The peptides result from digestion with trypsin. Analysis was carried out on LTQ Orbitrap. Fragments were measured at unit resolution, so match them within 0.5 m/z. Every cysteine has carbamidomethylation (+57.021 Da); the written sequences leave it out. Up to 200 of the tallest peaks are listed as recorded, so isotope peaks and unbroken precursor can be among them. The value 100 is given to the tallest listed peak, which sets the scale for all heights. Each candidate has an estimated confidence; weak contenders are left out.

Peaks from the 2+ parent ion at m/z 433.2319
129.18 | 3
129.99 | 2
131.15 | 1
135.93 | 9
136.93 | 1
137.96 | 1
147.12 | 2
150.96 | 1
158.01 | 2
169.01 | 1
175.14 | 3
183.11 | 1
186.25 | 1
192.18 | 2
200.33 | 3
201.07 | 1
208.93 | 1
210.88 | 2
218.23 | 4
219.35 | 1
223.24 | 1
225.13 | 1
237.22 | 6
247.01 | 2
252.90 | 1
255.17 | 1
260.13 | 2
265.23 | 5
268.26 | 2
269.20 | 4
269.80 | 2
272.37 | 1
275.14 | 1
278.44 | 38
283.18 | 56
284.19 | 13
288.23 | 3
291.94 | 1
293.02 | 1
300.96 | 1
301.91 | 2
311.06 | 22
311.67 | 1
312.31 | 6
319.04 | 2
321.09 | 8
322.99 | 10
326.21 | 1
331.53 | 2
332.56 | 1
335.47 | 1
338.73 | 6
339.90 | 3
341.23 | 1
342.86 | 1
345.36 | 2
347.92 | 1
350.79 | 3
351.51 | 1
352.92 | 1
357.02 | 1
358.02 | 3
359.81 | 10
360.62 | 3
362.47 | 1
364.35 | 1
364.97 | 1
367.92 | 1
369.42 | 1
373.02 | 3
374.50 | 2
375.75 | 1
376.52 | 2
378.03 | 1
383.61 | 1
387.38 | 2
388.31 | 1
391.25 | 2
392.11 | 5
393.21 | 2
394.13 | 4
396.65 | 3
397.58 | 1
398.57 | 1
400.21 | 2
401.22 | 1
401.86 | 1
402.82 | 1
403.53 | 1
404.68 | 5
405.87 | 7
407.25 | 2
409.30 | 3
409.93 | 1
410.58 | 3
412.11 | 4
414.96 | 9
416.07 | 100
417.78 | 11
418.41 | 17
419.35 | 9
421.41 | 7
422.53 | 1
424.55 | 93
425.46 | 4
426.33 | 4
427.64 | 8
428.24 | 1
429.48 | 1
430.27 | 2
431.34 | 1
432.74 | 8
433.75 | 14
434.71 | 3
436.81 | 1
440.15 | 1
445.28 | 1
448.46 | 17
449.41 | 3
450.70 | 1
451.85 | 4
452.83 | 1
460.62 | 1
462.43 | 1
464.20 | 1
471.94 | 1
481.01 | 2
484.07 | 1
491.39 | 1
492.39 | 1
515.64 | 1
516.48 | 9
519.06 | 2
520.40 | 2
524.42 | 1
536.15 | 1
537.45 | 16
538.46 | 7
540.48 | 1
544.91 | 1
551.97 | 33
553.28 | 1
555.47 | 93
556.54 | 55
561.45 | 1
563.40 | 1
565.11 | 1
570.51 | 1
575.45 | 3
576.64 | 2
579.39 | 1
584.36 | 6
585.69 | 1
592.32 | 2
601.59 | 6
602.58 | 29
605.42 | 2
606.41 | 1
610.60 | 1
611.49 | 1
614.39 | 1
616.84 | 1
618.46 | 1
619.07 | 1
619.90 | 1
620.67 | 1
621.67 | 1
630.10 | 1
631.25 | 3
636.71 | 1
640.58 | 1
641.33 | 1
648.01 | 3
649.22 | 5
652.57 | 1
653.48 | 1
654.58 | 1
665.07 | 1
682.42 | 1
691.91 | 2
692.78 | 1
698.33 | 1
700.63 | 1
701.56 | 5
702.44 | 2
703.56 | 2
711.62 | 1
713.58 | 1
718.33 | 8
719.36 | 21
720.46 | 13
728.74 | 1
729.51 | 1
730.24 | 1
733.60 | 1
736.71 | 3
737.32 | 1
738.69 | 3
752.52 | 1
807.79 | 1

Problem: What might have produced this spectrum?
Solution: FYHSLAK
Confidence: confident

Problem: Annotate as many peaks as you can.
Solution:
mz,ion
147.12,y1
218.23,y2
418.41,y4
555.47,y5
278.44,y5++
359.81,y6++
311.06,b2
448.46,b3
719.36,b6
129.18,y1-H2O
537.45,y5-H2O
283.18,a2
424.55,prec-H2O++
135.93,imm Y
449.41,b3 isotope
720.46,b6 isotope